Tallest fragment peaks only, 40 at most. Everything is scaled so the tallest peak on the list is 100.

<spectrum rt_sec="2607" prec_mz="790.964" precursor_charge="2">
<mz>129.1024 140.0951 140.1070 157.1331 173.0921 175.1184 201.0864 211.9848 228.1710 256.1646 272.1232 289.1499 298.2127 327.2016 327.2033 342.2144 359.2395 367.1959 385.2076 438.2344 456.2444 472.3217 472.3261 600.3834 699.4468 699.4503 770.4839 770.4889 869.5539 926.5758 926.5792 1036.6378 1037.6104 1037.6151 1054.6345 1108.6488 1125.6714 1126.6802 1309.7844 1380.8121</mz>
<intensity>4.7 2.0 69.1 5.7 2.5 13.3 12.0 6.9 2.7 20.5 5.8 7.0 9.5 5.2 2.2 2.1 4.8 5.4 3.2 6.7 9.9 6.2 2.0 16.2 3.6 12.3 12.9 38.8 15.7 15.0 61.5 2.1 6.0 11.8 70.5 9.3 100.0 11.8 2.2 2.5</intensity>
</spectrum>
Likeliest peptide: AEAK(+56.03)AQGVAVQLK(+56.03)R (90%)
Calculated mass: 1579.9046 Da; Intensity explained: 75%; Bond coverage: 12 of 13; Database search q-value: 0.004; Measured neutral mass: 1579.913 Da; Residues the ladder does not order: A1-E2
Marked peaks:
a2 173.09
y1 175.12
b2 201.09
int AK(+56.03)-28 228.17
int AK(+56.03) 256.16
b3 272.12
int LK(+56.03) 298.21
int AK(+56.03)A 327.20
y2-17 342.21
y2 359.24
int EAK(+56.03)-18 367.20
int EAK(+56.03) 385.21
b4-18 438.23
b4 456.24
y3 472.33
y4 600.38
y5 699.45
y6 770.49
y7 869.55
y8 926.58
y9-17 1037.61
y9 1054.63
y10-17 1108.65
y10 1125.67
y10+i 1126.68
y11 1309.78

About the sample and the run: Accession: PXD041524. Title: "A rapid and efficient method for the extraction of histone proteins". Sample species: Saccharomyces cerevisiae. Proteolytic enzyme: trypsin. Mass spectrometer: Q Exactive HF.